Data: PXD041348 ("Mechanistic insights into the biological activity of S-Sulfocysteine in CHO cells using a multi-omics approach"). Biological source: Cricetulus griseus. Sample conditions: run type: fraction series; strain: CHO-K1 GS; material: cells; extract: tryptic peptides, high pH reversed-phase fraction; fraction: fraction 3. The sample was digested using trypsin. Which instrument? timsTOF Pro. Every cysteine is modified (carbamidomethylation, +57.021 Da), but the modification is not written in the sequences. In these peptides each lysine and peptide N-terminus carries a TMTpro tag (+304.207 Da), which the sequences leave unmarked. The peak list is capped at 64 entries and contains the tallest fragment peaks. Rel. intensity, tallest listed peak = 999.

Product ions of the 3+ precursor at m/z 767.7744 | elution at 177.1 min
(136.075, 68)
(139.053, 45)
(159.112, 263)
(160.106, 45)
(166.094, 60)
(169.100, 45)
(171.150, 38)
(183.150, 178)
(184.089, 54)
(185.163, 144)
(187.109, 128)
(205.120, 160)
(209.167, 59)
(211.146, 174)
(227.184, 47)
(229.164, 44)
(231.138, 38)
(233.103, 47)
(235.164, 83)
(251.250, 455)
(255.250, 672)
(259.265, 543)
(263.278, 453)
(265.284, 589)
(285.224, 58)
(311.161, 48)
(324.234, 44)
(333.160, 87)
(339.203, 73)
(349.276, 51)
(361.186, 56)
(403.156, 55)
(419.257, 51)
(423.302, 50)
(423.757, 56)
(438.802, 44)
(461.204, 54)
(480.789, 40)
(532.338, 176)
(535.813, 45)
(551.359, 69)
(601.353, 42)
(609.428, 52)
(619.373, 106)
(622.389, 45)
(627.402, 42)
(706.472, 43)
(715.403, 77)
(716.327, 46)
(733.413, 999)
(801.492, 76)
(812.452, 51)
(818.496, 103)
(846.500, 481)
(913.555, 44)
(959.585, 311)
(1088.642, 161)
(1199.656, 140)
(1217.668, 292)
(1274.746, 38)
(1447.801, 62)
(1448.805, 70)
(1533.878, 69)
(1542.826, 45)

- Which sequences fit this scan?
  GGISNILEEMVVQPLLVSV
Reliability: almost certain

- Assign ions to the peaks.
  187.109 (y2-18), 205.120 (y2), 339.203 (int. QPL), 419.257 (b2), 532.338 (b3), 601.353 (b4-18), 619.373 (b4), 627.402 (y6), 715.403 (b5-18), 733.413 (b5), 846.500 (b6), 959.585 (b7), 1088.642 (b8), 1199.656 (b9-18), 1217.668 (b9), 1447.801 (b11), 1448.805 (b11+i)

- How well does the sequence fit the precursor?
  Calculated m/z 767.7735 implies an error of +1.2 ppm.

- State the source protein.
  T-complex protein 1 subunit delta (Cct4, A0A8C2MDL6), residues 498 to 516 (not unique: other genes encoding it, 1).